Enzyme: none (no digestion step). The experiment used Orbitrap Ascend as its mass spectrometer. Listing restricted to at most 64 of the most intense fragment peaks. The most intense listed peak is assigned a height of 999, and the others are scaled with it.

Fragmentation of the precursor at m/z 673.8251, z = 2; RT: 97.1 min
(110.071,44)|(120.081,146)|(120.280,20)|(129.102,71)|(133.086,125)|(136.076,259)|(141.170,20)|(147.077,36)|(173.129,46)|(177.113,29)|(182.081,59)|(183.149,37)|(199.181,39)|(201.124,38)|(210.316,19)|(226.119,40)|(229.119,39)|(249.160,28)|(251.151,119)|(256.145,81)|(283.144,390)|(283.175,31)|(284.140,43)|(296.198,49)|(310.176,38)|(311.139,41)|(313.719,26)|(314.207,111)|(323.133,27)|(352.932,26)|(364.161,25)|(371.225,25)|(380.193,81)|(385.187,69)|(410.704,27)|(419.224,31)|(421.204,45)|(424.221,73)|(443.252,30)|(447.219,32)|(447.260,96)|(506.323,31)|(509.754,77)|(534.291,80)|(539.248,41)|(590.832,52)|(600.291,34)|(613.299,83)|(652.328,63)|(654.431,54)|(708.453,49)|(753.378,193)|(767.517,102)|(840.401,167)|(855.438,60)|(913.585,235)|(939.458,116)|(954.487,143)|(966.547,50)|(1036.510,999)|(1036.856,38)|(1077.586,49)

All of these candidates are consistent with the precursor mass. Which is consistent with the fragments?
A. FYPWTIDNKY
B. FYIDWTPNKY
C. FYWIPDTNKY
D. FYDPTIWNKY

Option A: FYPWTIDNKY.

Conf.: 99%
Peaks accounted for: 120.081 imm. F, 136.076 imm. Y, 182.081 y1, 201.124 ID-CO internal, 229.119 ID internal, 256.145 PW-CO internal, 283.144 a2, 284.140 PW internal, 310.176 y2, 311.139 b2, 380.193 a3, 385.187 PWT internal, 424.221 y3, 509.754 y8-H2O^2, 539.248 y4, 600.291 y9^2, 613.299 PWTID internal, 652.328 y5, 753.378 y6, 939.458 y7, 1036.510 y8